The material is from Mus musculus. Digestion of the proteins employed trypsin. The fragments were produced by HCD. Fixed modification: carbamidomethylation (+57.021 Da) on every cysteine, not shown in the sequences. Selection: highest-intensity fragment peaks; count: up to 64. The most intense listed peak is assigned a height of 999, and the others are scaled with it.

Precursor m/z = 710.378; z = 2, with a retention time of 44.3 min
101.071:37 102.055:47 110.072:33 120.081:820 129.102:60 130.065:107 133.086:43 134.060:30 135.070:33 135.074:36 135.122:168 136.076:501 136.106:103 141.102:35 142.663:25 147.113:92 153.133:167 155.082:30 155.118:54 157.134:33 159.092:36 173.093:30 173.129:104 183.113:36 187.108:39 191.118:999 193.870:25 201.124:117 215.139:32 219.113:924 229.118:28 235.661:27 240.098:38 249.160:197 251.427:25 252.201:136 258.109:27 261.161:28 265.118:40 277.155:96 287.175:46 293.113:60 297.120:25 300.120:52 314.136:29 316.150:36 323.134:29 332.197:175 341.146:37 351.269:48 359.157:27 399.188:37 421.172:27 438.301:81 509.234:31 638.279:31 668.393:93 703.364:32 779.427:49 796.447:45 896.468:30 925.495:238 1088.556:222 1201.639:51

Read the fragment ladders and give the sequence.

In neutral form, the 2+ precursor at m/z 710.378 has a mass of 1418.741 Da.

The y series goes from the C-terminus, and its starting value is water plus a proton (19.018):
y1 153.133: +134.115 = K(+6.02)
y2 252.201: +99.068 = V
y3 351.269: +99.068 = V
y4 438.301: +87.032 = S
y6 668.393: +230.092 = a gap that could be E + T, or M + V
y7 796.447: +128.054 = Q
y8 925.495: +129.048 = E
y9 1088.556: +163.061 = Y
y10 1201.639: +113.083 = L/I
Between the last y ion and the whole peptide (MH+): 218.11 = a gap that could be A + F

b series from the N-terminal end, starting value H+ (1.007):
b2 219.113: +218.106 = a gap that could be A + F
b3 332.197: +113.084 = L/I

Putting the steps together: [218.106]LYEQ[230.092]SVVK(+6.02). This is not a full sequence. Mass does not tell L from I, so L stands for either.

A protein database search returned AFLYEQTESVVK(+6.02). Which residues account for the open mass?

218.106: AF, 218.106 by calculation
230.092: TE, 230.090 by calculation
The peptide's calculated mass is 1418.739 Da.

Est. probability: 0.99
Fragment ions: 153.133 (y1 +K(+6.02)); 252.201 (y2 +V); 351.269 (y3 +V); 438.301 (y4 +S); 668.393 (y6 +TE); 796.447 (y7 +Q); 925.495 (y8 +E); 1088.556 (y9 +Y); 1201.639 (y10 +L); 219.113 (b2 +AF); 332.197 (b3 +L); 135.122 (y1-H2O); 136.106 (y1-NH3); 779.427 (y7-NH3); 191.118 (a2); 187.108 (int SV); 240.098 (int EQ-H2O); 249.160 (int LY-CO); 258.109 (int EQ); 261.161 (int FL); 265.118 (int YE-CO); 277.155 (int LY); 293.113 (int YE); 316.150 (int ESV); 341.146 (int EQT-H2O); 359.157 (int EQT); 421.172 (int YEQ); 101.071 (imm Q); 102.055 (imm E); 120.081 (imm F); 136.076 (imm Y)